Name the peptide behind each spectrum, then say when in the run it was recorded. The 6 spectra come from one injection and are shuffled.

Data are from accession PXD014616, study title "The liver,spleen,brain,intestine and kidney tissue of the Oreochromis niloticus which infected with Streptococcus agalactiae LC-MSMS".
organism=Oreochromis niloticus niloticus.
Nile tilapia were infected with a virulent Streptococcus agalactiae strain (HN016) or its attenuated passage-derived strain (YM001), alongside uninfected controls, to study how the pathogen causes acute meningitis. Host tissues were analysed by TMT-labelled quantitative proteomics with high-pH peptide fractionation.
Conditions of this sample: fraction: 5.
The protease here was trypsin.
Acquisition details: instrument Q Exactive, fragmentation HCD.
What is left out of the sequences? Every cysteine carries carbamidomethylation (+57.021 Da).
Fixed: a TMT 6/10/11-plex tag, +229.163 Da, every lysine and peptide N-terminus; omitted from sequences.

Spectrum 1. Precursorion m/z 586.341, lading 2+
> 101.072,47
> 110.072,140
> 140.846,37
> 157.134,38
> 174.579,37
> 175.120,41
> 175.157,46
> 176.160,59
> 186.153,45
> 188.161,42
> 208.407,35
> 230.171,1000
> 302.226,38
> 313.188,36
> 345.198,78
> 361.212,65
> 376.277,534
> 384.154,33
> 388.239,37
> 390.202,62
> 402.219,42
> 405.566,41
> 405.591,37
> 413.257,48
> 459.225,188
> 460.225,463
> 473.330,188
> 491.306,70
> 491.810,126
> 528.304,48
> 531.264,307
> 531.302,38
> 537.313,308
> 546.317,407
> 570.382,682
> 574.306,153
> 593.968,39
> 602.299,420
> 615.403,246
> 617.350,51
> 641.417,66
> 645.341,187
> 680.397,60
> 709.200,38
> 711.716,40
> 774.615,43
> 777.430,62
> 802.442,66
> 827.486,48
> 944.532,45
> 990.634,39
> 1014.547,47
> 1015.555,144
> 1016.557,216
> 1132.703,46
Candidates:
1. DDAAPPK: 99%
Ions assigned:
mz,ion
376.28,y1
473.33,y2
570.38,y3
641.42,y4
827.49,y6
345.20,b1
460.23,b2
531.26,b3
602.30,b4
574.31,a4
230.17,cleaved tag
Recorded at 23.0 min

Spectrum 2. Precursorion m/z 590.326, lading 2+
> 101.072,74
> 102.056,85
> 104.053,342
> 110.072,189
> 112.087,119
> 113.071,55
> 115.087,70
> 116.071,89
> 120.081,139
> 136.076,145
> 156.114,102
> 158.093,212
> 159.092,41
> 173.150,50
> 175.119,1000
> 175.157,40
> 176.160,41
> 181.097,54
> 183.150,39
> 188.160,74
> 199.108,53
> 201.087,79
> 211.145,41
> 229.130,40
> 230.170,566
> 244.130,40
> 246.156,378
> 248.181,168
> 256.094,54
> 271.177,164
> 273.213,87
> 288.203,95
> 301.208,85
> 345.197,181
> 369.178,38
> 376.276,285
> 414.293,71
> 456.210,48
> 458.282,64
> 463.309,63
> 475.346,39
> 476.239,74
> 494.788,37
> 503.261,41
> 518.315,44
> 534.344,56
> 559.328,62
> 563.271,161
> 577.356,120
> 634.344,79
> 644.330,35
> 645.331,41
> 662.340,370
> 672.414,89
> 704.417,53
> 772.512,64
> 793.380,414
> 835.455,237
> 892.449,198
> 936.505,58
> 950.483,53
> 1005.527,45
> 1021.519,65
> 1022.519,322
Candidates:
1. DMSVMVLR: 99%
Ions assigned:
mz,ion
175.12,y1
288.20,y2
518.32,y4
704.42,y6
835.46,y7
345.20,b1
476.24,b2
563.27,b3
662.34,b4
793.38,b5
892.45,b6
1005.53,b7
158.09,y1-NH3
271.18,y2-NH3
644.33,b4-H2O
634.34,a4
104.05,immonium M
112.09,immonium R-NH3
230.17,cleaved tag
Recorded at 57.0 min

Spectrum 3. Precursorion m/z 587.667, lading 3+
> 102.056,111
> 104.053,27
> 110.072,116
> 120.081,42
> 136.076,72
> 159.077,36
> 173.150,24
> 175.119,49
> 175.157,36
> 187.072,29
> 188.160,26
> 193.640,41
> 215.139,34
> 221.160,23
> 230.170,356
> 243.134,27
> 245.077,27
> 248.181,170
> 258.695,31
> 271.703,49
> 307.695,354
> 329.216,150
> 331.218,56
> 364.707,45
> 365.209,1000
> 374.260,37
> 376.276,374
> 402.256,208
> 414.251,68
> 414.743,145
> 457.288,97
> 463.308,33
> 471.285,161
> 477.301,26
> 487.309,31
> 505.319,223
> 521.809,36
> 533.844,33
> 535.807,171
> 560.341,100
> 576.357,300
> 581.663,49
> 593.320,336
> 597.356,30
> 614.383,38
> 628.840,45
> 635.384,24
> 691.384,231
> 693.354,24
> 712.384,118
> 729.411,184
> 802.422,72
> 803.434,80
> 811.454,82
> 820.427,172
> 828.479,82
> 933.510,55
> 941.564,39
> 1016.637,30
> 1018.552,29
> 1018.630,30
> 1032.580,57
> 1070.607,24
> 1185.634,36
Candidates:
1. RLDDVLEDAEK: 99%
Ions assigned:
mz,ion
376.28,y1
505.32,y2
576.36,y3
691.38,y4
820.43,y5
933.51,y6
1032.58,y7
193.64,b1++
614.38,b3
307.70,b3++
729.41,b4
365.21,b4++
828.48,b5
414.74,b5++
941.56,b6
471.29,b6++
1070.61,b7
535.81,b7++
1185.63,b8
593.32,b8++
628.84,b9++
693.35,b10++
487.31,y2-H2O
802.42,y5-H2O
597.36,b3-NH3
712.38,b4-NH3
811.45,b5-NH3
581.66,precursor-H2O+++
159.08,DA-CO internal
187.07,DA internal
215.14,LE-CO internal
243.13,LE internal
245.08,ED internal
102.06,immonium E
230.17,cleaved tag
Recorded at 54.8 min

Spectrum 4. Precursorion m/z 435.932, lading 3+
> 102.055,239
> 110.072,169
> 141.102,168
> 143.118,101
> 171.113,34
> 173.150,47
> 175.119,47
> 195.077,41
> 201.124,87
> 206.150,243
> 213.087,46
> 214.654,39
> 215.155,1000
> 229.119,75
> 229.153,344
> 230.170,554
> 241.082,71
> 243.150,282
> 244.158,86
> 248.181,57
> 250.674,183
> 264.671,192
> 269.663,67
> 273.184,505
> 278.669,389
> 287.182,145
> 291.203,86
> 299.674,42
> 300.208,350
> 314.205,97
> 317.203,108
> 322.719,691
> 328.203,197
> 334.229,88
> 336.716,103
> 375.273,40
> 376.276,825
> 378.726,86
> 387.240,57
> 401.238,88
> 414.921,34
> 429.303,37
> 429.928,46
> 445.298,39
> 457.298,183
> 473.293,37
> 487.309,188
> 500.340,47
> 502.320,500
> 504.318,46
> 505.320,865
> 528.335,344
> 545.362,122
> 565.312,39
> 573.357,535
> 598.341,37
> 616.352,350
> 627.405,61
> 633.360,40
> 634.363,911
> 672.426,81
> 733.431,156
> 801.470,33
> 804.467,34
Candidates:
1. MLVVEEK: 90%
Ions assigned:
mz,ion
376.28,y1
505.32,y2
634.36,y3
733.43,y4
473.29,y6++
573.36,b3
672.43,b4
801.47,b5
487.31,y2-H2O
244.16,y2-H2O++
616.35,y3-H2O
545.36,a3
429.93,precursor-H2O+++
102.06,immonium E
230.17,cleaved tag
Recorded at 14.7 min

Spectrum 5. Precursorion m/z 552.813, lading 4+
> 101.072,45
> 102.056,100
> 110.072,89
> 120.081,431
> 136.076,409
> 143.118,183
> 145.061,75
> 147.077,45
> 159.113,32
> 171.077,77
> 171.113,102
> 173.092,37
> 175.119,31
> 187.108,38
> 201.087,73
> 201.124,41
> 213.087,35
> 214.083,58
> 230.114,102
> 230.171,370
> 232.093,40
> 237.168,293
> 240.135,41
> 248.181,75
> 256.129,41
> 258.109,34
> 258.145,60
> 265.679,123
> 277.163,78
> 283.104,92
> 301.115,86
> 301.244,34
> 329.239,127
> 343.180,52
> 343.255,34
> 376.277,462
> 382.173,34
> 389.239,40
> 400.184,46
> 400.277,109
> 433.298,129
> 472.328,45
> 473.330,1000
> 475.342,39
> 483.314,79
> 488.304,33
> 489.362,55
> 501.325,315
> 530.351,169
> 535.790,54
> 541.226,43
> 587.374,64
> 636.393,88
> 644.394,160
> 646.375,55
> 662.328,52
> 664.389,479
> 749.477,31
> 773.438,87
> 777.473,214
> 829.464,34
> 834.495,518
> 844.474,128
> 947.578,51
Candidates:
1. VATYLGISGSSVAEGNPK: 99%
Ions assigned:
mz,ion
376.28,y1
473.33,y2
237.17,y2++
587.37,y3
644.39,y4
773.44,y5
844.47,y6
329.24,b1
400.28,b2
501.33,b3
664.39,b4
777.47,b5
834.50,b6
947.58,b7
483.31,b3-H2O
646.38,b4-H2O
301.24,a1
636.39,a4
749.48,a5
143.12,LG-CO internal
145.06,SG internal
159.11,SV-CO internal
171.11,LG internal
173.09,AT internal
187.11,SV internal
201.09,AE internal
201.12,IS internal
214.08,SGS-H2O internal
232.09,SGS internal
240.14,GIS-H2O internal
258.11,AEG internal
258.15,GIS internal
283.10,EGN-H2O internal
301.12,EGN internal
102.06,immonium E
136.08,immonium Y
230.17,cleaved tag
Recorded at 64.4 min

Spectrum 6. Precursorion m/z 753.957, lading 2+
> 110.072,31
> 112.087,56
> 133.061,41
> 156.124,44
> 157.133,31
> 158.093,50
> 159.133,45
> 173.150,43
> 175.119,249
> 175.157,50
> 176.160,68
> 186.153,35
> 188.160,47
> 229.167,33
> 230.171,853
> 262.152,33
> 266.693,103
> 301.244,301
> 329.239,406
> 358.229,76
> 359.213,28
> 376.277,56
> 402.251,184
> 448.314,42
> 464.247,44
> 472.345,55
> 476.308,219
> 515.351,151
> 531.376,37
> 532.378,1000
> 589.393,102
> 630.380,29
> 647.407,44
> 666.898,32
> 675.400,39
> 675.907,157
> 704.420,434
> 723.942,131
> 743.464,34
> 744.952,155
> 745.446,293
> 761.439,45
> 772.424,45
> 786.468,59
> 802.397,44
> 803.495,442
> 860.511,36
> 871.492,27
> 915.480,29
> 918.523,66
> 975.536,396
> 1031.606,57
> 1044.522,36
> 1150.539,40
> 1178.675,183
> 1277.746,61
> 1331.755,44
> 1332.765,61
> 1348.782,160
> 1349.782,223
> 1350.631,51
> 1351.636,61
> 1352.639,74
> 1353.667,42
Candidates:
1. VFLDGVDKR: 99%
Ions assigned:
mz,ion
175.12,y1
532.38,y2
647.41,y3
803.50,y5
402.25,y5++
918.52,y6
1031.61,y7
1178.68,y8
329.24,b1
476.31,b2
589.39,b3
704.42,b4
761.44,b5
860.51,b6
975.54,b7
666.90,b8++
158.09,y1-NH3
515.35,y2-NH3
630.38,y3-NH3
786.47,y5-NH3
301.24,a1
448.31,a2
744.95,precursor-H2O++
745.45,precursor-NH3++
112.09,immonium R-NH3
230.17,cleaved tag
Recorded at 49.3 min